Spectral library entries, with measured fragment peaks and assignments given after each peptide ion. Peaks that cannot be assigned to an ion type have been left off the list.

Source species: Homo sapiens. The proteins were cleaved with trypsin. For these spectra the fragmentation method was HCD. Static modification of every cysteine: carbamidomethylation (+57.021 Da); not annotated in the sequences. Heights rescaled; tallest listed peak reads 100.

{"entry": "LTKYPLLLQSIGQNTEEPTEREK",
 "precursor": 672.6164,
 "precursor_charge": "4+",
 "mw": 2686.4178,
 "mass_to_charge": [101.0721, 102.0560, 129.1033, 136.0766, 173.1298, 183.1507, 186.0883, 187.1451, 198.0890, 199.1814, 201.1242, 211.1457, 215.1402, 216.0998, 227.1768, 230.1513, 242.1515, 324.2303, 343.2361, 380.2047, 415.2679, 432.2583, 471.8091, 506.2995, 603.3538, 616.7942, 700.8213, 709.3356, 716.4397, 741.3923, 759.4045, 765.8779, 800.3834, 800.8862, 801.5300, 809.3939, 829.5244, 864.9138, 870.4378, 871.4127, 873.4223, 888.4478, 929.9661, 930.4679, 942.6100, 1017.4926, 1118.5404, 1232.5775, 1417.6626],
 "intensity": [22, 8, 41, 48, 18, 9, 10, 14, 8, 11, 13, 9, 11, 10, 8, 7, 19, 10, 8, 7, 11, 7, 7, 15, 7, 14, 9, 83, 37, 7, 72, 36, 7, 12, 7, 100, 67, 64, 6, 7, 41, 26, 17, 24, 13, 15, 15, 14, 12],
 "annotation": ["Imm-Q", "Imm-E", "y1-H2O", "Imm-Y", "int. SI-CO", "int. PL-CO", "int. GQ", "a2", "int. QS-H2O", "int. LL-CO", "int. SI", "int. PL", "b2", "int. QS", "int. LL", "int. TK", "int. LQ", "int. PLL", "b3", "y6(2+)", "b7(2+)", "y3", "b8(2+)", "b4", "b5", "y10(2+)", "y12-NH3(2+)", "y12(2+)", "b6", "y6-H2O", "y6", "y13(2+)", "y14-H2O(2+)", "y14-NH3(2+)", "a7", "y14(2+)", "b7", "y15-NH3(2+)", "y7-H2O", "y7-NH3", "y15(2+)", "y7", "y16(2+)", "y16(2+) isotope", "b8", "y8", "y9", "y10", "y12"]}
Confidence in the match: confident, 99%

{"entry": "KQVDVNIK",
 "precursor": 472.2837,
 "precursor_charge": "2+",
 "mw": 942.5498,
 "mass_to_charge": [129.1030, 130.0870, 147.1137, 187.1078, 200.1404, 214.1193, 215.1033, 228.1362, 239.1516, 240.1347, 242.1880, 257.1623, 260.1981, 314.1715, 327.2055, 329.1459, 338.2208, 339.2032, 343.1617, 356.2328, 357.2169, 374.2412, 428.2142, 442.2336, 453.2478, 454.2332, 455.3027, 553.3046, 570.3269, 571.3123, 588.3362, 667.3428, 684.3719, 687.4064, 797.4545, 815.4648],
 "intensity": [100, 16, 23, 2, 9, 19, 3, 8, 17, 24, 2, 8, 18, 2, 7, 14, 7, 4, 16, 9, 9, 17, 4, 10, 7, 15, 3, 3, 4, 3, 15, 9, 8, 38, 10, 13],
 "annotation": ["y1-H2O", "y1-NH3", "y1", "int. VD-CO", "int. QV-CO", "int. VN", "int. VD", "int. QV", "b2-H2O", "b2-NH3", "y2-H2O", "b2", "y2", "int. VDV", "int. VNI", "int. DVN", "b3-H2O", "b3-NH3", "int. QVD", "b3", "y3-NH3", "y3", "int. VDVN", "int. QVDV", "b4-H2O", "b4-NH3", "y4-H2O", "b5-NH3", "b5", "y5-NH3", "y5", "b6-NH3", "b6", "y6", "b7", "y7"]}
Confidence in the match: confident, 99%

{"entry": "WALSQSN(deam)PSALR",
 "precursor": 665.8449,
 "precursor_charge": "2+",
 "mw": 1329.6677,
 "mass_to_charge": [159.0921, 175.1200, 198.0874, 201.1244, 216.0989, 230.1299, 256.1302, 258.1249, 359.2423, 371.2092, 446.2781, 525.3177, 526.3018, 543.3274, 658.3565, 745.3875, 855.4354, 856.4263, 873.4445, 942.4707, 960.4785, 1073.5601],
 "intensity": [11, 9, 1, 4, 4, 20, 1, 32, 1, 5, 2, 1, 3, 100, 4, 13, 1, 3, 5, 2, 25, 15],
 "annotation": ["Imm-W", "y1", "int. SQ-H2O", "int. LS", "int. SQ", "a2", "int. PSA", "b2", "y3", "b3", "y4", "y5-H2O", "y5-NH3", "y5", "y6", "y7", "y8-H2O", "y8-NH3", "y8", "y9-H2O", "y9", "y10"]}
Confidence in the match: confident, 99%

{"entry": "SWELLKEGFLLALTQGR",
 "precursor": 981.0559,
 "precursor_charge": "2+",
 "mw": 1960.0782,
 "mass_to_charge": [120.0819, 159.0943, 175.1209, 199.1823, 215.1409, 227.1774, 232.1426, 242.1887, 243.1355, 246.1260, 274.1209, 360.2026, 385.1562, 403.1643, 461.2527, 488.2550, 498.2392, 516.2498, 574.3371, 601.3442, 611.3258, 629.3396, 645.3720, 666.8930, 723.4341, 758.4613, 779.9802, 844.5010, 868.4682, 871.5378, 886.4725, 943.4962, 972.0532, 1018.6176, 1075.6334, 1204.6813, 1316.7238, 1332.7744, 1445.8662, 1558.9530],
 "intensity": [2, 2, 4, 2, 2, 3, 6, 13, 5, 16, 57, 6, 3, 95, 25, 10, 9, 65, 17, 11, 12, 18, 32, 27, 14, 27, 17, 18, 3, 25, 36, 13, 12, 19, 96, 100, 4, 83, 34, 11],
 "annotation": ["Imm-F", "Imm-W", "y1", "int. LL-CO", "int. LT", "int. LL", "y2", "int. LK", "int. EL", "a2", "b2", "y3", "b3-H2O", "b3", "y4", "a4", "b4-H2O", "b4", "y5", "a5", "b5-H2O", "b5", "y6", "y12(2+)", "y13(2+)", "y7", "y14(2+)", "y15(2+)", "b7-H2O", "y8", "b7", "b8", "prec-H2O(2+)", "y9", "y10", "y11", "b11", "y12", "y13", "y14"]}
Confidence in the match: confident, 99%

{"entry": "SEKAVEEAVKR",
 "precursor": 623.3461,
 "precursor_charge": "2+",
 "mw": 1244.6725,
 "mass_to_charge": [175.1195, 189.0874, 217.0826, 303.2148, 327.1681, 329.1831, 345.1773, 388.2191, 398.2062, 402.2815, 416.2152, 451.2591, 473.3171, 506.7959, 515.3086, 570.8274, 579.8306, 602.3659, 614.3441, 614.8355, 644.3261, 731.4060, 830.4760, 901.5121, 1029.6010, 1071.5714],
 "intensity": [20, 12, 4, 4, 2, 2, 8, 2, 14, 7, 39, 4, 17, 3, 79, 2, 6, 22, 10, 4, 3, 64, 85, 100, 17, 3],
 "annotation": ["y1", "a2", "b2", "y2", "b3-H2O", "int. EKA", "b3", "a4", "b4-H2O", "y3", "b4", "y8(2+)", "y4", "y9-NH3(2+)", "y9(2+)", "y10-H2O(2+)", "y10(2+)", "y5", "prec-H2O(2+)", "prec-NH3(2+)", "b6", "y6", "y7", "y8", "y9", "b10"]}
Confidence in the match: confident, 99%